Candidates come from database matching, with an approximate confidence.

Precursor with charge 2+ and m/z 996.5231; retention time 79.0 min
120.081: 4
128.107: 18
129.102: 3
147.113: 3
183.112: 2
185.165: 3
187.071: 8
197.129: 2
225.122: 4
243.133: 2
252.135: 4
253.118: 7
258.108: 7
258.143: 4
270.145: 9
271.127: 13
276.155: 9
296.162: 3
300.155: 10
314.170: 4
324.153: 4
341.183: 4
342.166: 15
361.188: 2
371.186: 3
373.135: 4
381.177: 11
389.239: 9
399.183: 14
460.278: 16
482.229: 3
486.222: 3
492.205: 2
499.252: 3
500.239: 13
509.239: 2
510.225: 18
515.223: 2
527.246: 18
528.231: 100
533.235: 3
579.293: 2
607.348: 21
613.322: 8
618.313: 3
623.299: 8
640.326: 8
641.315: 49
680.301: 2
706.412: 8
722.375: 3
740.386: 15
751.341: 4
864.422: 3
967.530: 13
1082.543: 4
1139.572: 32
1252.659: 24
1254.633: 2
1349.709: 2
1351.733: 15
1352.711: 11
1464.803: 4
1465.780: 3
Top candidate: [Carbamyl]-LNAGEIVIGDGGFVFALEK [good]
Formula: C91H142N22O28; Intensity explained: 65%; Bond coverage: 12 of 18; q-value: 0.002; Observed mass: 1991.032 Da; Order not shown by the fragments: L1-E5, I8-D10
Interpreted peaks:
120.081: 4 "F immonium"
128.107: 18 "?"
129.102: 3 "a1"
147.113: 3 "y1"
183.112: 2 "?"
185.165: 3 "?"
187.071: 8 "internal GE"
197.129: 2 "?"
225.122: 4 "internal EI-H2O"
243.133: 2 "internal EI"
252.135: 4 "?"
253.118: 7 "?"
258.108: 7 "internal AGE"
258.143: 4 "y2-H2O"
270.145: 9 "?"
271.127: 13 "?"
276.155: 9 "y2"
296.162: 3 "internal ALE-H2O"
300.155: 10 "internal GEI"
314.170: 4 "internal ALE"
324.153: 4 "?"
341.183: 4 "?"
342.166: 15 "?"
361.188: 2 "internal GGFV"
371.186: 3 "?"
373.135: 4 "?"
381.177: 11 "?"
389.239: 9 "y3"
399.183: 14 "?"
460.278: 16 "y4"
482.229: 3 "?"
486.222: 3 "?"
492.205: 2 "?"
499.252: 3 "?"
500.239: 13 "?"
509.239: 2 "?"
510.225: 18 "b5-H2O"
515.223: 2 "?"
527.246: 18 "?"
528.231: 100 "b5"
533.235: 3 "?"
579.293: 2 "?"
607.348: 21 "y5"
613.322: 8 "?"
618.313: 3 "y12-NH3 2+"
623.299: 8 "?"
640.326: 8 "?"
641.315: 49 "b6"
680.301: 2 "?"
706.412: 8 "y6"
722.375: 3 "b7-H2O"
740.386: 15 "b7"
751.341: 4 "?"
864.422: 3 "?"
967.530: 13 "y9"
1082.543: 4 "b11"
1139.572: 32 "b12"
1252.659: 24 "y12"
1254.633: 2 "?"
1349.709: 2 "?"
1351.733: 15 "y13"
1352.711: 11 "?"
1464.803: 4 "y14"
1465.780: 3 "?"

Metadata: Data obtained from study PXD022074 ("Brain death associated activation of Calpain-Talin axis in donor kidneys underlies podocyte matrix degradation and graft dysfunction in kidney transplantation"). The sample was taken from Homo sapiens. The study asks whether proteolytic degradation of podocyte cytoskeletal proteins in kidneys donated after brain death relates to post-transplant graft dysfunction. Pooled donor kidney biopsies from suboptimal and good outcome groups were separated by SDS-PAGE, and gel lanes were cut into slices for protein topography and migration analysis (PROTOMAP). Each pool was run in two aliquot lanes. Conditions of this sample: run type: fraction series; material: kidney cortex biopsy, pooled; fraction: gel slice 14. Digestion enzyme: trypsin. Acquired on Q Exactive HF.